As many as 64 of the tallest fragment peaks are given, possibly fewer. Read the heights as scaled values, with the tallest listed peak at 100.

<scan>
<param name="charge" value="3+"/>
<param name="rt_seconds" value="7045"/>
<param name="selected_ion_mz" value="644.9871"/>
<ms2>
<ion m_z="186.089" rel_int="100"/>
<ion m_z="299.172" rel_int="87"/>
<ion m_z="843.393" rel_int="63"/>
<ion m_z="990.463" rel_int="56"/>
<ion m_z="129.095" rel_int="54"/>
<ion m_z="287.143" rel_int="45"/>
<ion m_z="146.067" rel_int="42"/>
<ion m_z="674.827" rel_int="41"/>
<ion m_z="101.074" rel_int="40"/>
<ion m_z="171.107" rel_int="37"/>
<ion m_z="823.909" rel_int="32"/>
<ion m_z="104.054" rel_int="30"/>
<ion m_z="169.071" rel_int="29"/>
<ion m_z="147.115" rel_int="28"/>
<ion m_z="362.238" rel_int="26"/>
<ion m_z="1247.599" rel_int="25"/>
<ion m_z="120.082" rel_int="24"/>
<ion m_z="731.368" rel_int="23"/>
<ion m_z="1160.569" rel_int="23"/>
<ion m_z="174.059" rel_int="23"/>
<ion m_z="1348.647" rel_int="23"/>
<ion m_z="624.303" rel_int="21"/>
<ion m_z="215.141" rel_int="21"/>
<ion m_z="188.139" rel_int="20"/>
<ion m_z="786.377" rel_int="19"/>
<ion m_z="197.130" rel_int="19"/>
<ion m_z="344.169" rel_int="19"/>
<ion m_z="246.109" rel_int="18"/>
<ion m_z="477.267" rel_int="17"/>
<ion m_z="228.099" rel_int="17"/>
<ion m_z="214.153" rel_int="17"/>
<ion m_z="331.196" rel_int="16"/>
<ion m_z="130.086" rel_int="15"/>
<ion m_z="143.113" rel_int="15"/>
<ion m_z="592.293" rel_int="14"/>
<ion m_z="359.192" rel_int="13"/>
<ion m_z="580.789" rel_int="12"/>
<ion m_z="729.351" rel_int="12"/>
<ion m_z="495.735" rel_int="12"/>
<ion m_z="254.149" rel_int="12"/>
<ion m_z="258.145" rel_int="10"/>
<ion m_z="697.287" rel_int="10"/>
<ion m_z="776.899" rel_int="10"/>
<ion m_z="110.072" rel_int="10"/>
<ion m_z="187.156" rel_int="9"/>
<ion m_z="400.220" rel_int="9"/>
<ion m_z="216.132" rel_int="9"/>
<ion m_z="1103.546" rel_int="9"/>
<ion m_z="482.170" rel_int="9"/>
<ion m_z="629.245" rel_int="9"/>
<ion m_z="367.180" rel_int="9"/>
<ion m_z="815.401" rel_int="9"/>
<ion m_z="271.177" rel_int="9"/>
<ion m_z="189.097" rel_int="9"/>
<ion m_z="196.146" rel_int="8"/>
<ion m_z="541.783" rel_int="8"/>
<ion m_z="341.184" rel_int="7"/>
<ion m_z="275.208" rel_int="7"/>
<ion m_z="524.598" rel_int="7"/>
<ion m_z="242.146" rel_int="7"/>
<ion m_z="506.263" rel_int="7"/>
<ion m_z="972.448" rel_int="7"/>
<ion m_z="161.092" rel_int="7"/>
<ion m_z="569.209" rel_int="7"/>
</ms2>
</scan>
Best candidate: [+42.0106]-MIGQITSGLFGGHDDSKK [99%]
Formula: C83H133N23O28S
Explained intensity: 70%
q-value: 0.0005
Assignments: immonium M at 104.05; immonium H at 110.07; immonium F at 120.08; y1-NH3+ at 130.09; y1+ at 147.12; b1+ at 174.06; int GQ at 186.09; int SK-CO at 188.14; int IT-H2O at 197.13; int IT at 215.14; int SK at 216.13; int TSG-H2O at 228.10; int TSG at 246.11; int SGL at 258.15; y2+ at 275.21; b2+ at 287.14; int IGQ at 299.17; int ITSG at 359.19; y3+ at 362.24; int GQIT at 400.22; y4+ at 477.27; y9++ at 495.74; y11++ at 580.79; y5+ at 592.29; y12++ at 624.30; y13++ at 674.83; y6+ at 729.35; y14++ at 731.37; y7+ at 786.38; y16-NH3++ at 815.40; y16++ at 823.91; y8+ at 843.39; y9-H2O+ at 972.45; y9+ at 990.46; y10+ at 1103.55; y11+ at 1160.57; y12+ at 1247.60; y13+ at 1348.65

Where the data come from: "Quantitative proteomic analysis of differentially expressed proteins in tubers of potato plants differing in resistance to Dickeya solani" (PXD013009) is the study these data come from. Derived from Solanum tuberosum. Experimental condition: material: tuber tissue. Proteins were cut into peptides with trypsin. Data were collected on Q Exactive.